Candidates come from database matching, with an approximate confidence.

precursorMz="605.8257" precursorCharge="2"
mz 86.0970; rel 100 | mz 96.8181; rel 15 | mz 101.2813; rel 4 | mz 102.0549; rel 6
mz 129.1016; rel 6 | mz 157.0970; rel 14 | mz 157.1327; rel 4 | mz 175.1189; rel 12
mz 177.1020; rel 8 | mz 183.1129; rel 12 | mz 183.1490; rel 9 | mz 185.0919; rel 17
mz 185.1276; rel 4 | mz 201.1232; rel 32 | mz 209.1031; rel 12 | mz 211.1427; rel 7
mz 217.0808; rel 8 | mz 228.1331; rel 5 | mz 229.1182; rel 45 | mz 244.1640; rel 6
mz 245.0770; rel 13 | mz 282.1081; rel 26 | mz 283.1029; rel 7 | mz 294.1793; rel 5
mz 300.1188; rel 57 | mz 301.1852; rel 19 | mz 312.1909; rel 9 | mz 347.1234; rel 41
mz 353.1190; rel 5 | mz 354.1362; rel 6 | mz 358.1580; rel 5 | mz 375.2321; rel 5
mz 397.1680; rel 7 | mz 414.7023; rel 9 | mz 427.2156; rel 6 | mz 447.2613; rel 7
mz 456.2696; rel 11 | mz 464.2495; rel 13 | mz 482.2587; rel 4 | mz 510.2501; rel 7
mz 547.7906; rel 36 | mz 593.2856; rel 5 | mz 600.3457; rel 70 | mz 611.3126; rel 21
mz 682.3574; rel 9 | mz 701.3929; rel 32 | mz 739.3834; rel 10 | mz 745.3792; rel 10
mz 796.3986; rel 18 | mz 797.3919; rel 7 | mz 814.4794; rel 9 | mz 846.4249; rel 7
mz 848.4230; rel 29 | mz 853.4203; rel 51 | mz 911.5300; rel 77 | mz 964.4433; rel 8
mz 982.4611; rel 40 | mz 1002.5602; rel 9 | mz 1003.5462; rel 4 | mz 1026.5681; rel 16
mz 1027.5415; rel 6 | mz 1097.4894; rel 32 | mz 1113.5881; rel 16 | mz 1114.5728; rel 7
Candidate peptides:
1) PSDPLTPAVSAR	0.99
Mods: none
Molecular formula: C52H87N15O18
Theoretical neutral mass: 1209.6354 Da
Mass error: +1.2 ppm
Share of listed intensity explained: 45%
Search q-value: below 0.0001
Observed mass: 1209.637 Da
Residues whose order the peaks leave open: P7-A11
Annotation:
mz 86.0970; rel 100; id imm(L/I) | mz 96.8181; rel 15; id unassigned | mz 101.2813; rel 4; id unassigned | mz 102.0549; rel 6; id unassigned
mz 129.1016; rel 6; id unassigned | mz 157.0970; rel 14; id a2 | mz 157.1327; rel 4; id unassigned | mz 175.1189; rel 12; id y1
mz 177.1020; rel 8; id unassigned | mz 183.1129; rel 12; id unassigned | mz 183.1490; rel 9; id PL-CO internal | mz 185.0919; rel 17; id b2
mz 185.1276; rel 4; id unassigned | mz 201.1232; rel 32; id unassigned | mz 209.1031; rel 12; id unassigned | mz 211.1427; rel 7; id PL internal
mz 217.0808; rel 8; id unassigned | mz 228.1331; rel 5; id unassigned | mz 229.1182; rel 45; id unassigned | mz 244.1640; rel 6; id unassigned
mz 245.0770; rel 13; id unassigned | mz 282.1081; rel 26; id b3-H2O | mz 283.1029; rel 7; id unassigned | mz 294.1793; rel 5; id PLT-H2O internal
mz 300.1188; rel 57; id b3 | mz 301.1852; rel 19; id unassigned | mz 312.1909; rel 9; id PLT internal | mz 347.1234; rel 41; id unassigned
mz 353.1190; rel 5; id unassigned | mz 354.1362; rel 6; id unassigned | mz 358.1580; rel 5; id unassigned | mz 375.2321; rel 5; id unassigned
mz 397.1680; rel 7; id b4 | mz 414.7023; rel 9; id unassigned | mz 427.2156; rel 6; id DPLT internal | mz 447.2613; rel 7; id y9-H2O 2+
mz 456.2696; rel 11; id y9 2+ | mz 464.2495; rel 13; id unassigned | mz 482.2587; rel 4; id a5 | mz 510.2501; rel 7; id b5
mz 547.7906; rel 36; id unassigned | mz 593.2856; rel 5; id unassigned | mz 600.3457; rel 70; id y6 | mz 611.3126; rel 21; id unassigned
mz 682.3574; rel 9; id unassigned | mz 701.3929; rel 32; id y7 | mz 739.3834; rel 10; id unassigned | mz 745.3792; rel 10; id unassigned
mz 796.3986; rel 18; id unassigned | mz 797.3919; rel 7; id unassigned | mz 814.4794; rel 9; id y8 | mz 846.4249; rel 7; id unassigned
mz 848.4230; rel 29; id unassigned | mz 853.4203; rel 51; id unassigned | mz 911.5300; rel 77; id y9 | mz 964.4433; rel 8; id unassigned
mz 982.4611; rel 40; id unassigned | mz 1002.5602; rel 9; id unassigned | mz 1003.5462; rel 4; id unassigned | mz 1026.5681; rel 16; id unassigned
mz 1027.5415; rel 6; id unassigned | mz 1097.4894; rel 32; id unassigned | mz 1113.5881; rel 16; id y11 | mz 1114.5728; rel 7; id unassigned

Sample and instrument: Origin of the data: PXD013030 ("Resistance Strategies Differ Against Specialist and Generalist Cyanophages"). The sample: organism: Synechococcus; treatment: uninfected. enzyme=trypsin. Instrument: Q Exactive, HCD.